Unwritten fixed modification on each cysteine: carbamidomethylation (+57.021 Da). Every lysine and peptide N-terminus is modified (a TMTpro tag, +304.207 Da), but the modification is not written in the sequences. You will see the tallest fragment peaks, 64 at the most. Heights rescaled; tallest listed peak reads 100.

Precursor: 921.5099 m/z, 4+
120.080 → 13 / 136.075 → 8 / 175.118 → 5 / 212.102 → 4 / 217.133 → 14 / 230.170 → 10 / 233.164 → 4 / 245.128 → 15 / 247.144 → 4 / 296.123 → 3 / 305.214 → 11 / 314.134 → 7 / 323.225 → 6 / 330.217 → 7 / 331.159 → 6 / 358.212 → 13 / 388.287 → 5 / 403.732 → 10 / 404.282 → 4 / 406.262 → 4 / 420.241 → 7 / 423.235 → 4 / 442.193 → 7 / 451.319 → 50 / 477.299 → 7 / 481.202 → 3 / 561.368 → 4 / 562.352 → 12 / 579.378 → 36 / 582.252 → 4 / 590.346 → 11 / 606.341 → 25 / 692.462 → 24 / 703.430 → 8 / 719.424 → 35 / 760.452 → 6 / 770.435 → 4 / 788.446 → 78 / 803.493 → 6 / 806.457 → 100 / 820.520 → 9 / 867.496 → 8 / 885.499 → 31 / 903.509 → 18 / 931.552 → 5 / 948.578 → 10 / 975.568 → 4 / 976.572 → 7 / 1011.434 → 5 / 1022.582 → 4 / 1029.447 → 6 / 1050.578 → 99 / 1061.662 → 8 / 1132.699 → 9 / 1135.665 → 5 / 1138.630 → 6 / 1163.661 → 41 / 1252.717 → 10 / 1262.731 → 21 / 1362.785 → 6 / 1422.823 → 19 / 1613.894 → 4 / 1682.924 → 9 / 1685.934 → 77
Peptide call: TAELSPFIVFIAPTDQGTQTEALQQLQK, 99%
Modifications: only the fixed ones
Elemental formula: C154[13C]14H270N36[15N]4O51
Theoretical neutral mass: 3682.0115 Da
Precursor error: -0.3 ppm
Share of listed intensity explained: 74%
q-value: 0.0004
Source protein: 55 kDa erythrocyte membrane protein (Mpp1, P70290)
Residues: 390-417
Precursor neutral mass: 3682.010 Da
Order not shown by the fragments: F10-Q19, T20-E21
Assignments:
| m/z | ion |
|---|---|
| 451.319 | y(1) |
| 579.378 | y(2) |
| 692.462 | y(3) |
| 820.520 | y(4) |
| 948.578 | y(5) |
| 1061.662 | y(6) |
| 1132.699 | y(7) |
| 1362.785 | y(9) |
| 406.262 | b(1) |
| 477.299 | b(2) |
| 606.341 | b(3) |
| 719.424 | b(4) |
| 806.457 | b(5) |
| 903.509 | b(6) |
| 1050.578 | b(7) |
| 1163.661 | b(8) |
| 1262.731 | b(9) |
| 561.368 | y(2)-H2O |
| 562.352 | y(2)-NH3 |
| 803.493 | y(4)-NH3 |
| 931.552 | y(5)-NH3 |
| 788.446 | b(5)-H2O |
| 885.499 | b(6)-H2O |
| 1022.582 | a(7) |
| 1135.665 | a(8) |
| 217.133 | int(PF-CO) |
| 245.128 | int(PF) |
| 247.144 | int(VF) |
| 296.123 | int(PTD-H2O) |
| 314.134 | int(PTD) |
| 331.159 | int(TQT) |
| 358.212 | int(PFI) |
| 442.193 | int(PTDQ) |
| 120.080 | imm. F |
| 305.214 | cleaved tag |

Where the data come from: This sample is of Mus musculus origin. Sample conditions: material: chondrocytes; extract: total protein (unenriched); fraction: 01. Proteolytic enzyme: trypsin. The instrument used was Orbitrap Fusion Lumos.